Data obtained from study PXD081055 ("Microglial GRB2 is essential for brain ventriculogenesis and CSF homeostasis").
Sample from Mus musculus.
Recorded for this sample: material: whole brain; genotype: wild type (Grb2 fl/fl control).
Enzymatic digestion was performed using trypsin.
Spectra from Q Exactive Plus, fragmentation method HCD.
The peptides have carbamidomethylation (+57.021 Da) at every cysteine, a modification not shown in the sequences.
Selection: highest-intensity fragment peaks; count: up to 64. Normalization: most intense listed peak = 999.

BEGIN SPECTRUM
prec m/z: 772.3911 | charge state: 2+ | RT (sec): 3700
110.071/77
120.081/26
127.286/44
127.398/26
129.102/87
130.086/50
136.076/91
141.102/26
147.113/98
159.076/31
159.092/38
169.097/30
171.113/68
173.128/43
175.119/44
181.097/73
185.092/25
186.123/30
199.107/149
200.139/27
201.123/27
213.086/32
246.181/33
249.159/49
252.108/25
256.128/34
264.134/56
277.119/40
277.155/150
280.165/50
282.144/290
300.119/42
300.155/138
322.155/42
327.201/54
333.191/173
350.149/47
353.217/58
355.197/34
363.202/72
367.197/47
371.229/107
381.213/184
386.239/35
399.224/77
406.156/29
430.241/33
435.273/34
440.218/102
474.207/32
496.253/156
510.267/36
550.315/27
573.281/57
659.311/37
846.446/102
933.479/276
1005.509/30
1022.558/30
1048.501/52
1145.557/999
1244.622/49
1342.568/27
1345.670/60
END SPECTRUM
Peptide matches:
- TPTVPDSPGYVGPTR, very strong, 99%
Elemental formula: C68H106N18O23; Precursor mass error: -0.1 ppm; Cleavages seen: 8 of 14; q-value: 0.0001; Protein match: Protein MTSS 2 (Mtss2, Q6P9S0); Neutral mass: 1542.768 Da; Order not shown by the fragments: T1-P2, P8-V11, G12-T14
Fragment matches:
* 136.08 = imm(Y)
* 171.11 = a2
* 173.13 = TV-CO internal
* 175.12 = y1
* 181.10 = b2-H2O
* 185.09 = SP internal
* 199.11 = b2
* 201.12 = TV internal
* 213.09 = PD internal
* 256.13 = GPT internal
* 282.14 = b3-H2O
* 300.12 = PDS internal
* 300.16 = b3
* 355.20 = VGPT internal
* 371.23 = a4
* 381.21 = b4-H2O
* 399.22 = b4
* 430.24 = y4
* 573.28 = y11^2
* 846.45 = y8
* 933.48 = y9
* 1048.50 = y10
* 1145.56 = y11
* 1244.62 = y12
* 1345.67 = y13